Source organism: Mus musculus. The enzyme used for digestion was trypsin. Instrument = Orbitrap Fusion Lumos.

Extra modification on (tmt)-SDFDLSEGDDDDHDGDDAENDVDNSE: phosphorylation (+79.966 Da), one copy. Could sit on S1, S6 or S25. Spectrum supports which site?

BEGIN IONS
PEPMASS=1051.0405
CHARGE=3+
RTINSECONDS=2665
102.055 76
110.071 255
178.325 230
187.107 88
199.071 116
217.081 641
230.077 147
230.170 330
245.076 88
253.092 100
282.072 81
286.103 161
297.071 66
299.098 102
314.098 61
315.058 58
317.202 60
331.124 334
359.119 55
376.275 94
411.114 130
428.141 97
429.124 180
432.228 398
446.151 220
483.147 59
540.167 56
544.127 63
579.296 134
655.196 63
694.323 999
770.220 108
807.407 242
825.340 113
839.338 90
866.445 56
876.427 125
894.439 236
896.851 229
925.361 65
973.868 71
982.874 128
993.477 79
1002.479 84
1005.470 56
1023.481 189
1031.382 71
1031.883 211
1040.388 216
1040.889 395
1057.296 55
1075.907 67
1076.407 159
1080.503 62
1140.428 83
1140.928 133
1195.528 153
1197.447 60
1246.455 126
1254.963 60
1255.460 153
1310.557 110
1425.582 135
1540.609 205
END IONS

S25 accounts for b6 at 894.439, b14(2+) at 896.851 and b17(2+) at 1040.388, which S6 cannot do. b2 at 432.228, b4 at 694.323 and b5 at 807.407: consistent with S25, not with S1. The modification is on S25: (tmt)-SDFDLSEGDDDDHDGDDAENDVDNS(ph)E.

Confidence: 99%
Matched peaks:
| m/z | ion |
|---|---|
| 694.323 | b4 |
| 217.081 | y2-H3PO4 |
| 432.228 | b2 |
| 1040.889 | b17(2+) iso1 |
| 331.124 | y3-H3PO4 |
| 230.170 | cleaved tag |
| 110.071 | imm H |
| 807.407 | b5 |
| 894.439 | b6 |
| 896.851 | b14(2+) |
| 446.151 | y4-H3PO4 |
| 1040.388 | b17(2+) |
| 1540.609 | b12 |
| 1023.481 | b7 |
| 1076.407 | b18(2+) iso1 |
| 1195.528 | b9 |
| 1255.460 | b21(2+) iso1 |
| 230.077 | int(ND) |
| 1425.582 | b11 |
| 579.296 | b3 |
| 1140.928 | b19(2+) iso1 |
| 982.874 | b16(2+) |
| 1246.455 | b21-NH3(2+) |
| 876.427 | b6-H2O |
| 1310.557 | b10 |
| 253.092 | int(DH) |
| 839.338 | b13(2+) |
| 1140.428 | b19(2+) |
| 102.055 | imm E |
| 1031.382 | b17-H2O(2+) |
| 973.868 | b16-H2O(2+) |
| 1075.907 | b18(2+) |
| 925.361 | b15(2+) |
| 544.127 | y4 |
| 1080.503 | b8 |
| 1197.447 | b20(2+) |
| 317.202 | b1 |
| 1254.963 | b21(2+) |
| 483.147 | int(DDDH) |
| 315.058 | y2 |
| 866.445 | a6 |
| 1005.470 | b7-H2O |
| 359.119 | int(END) |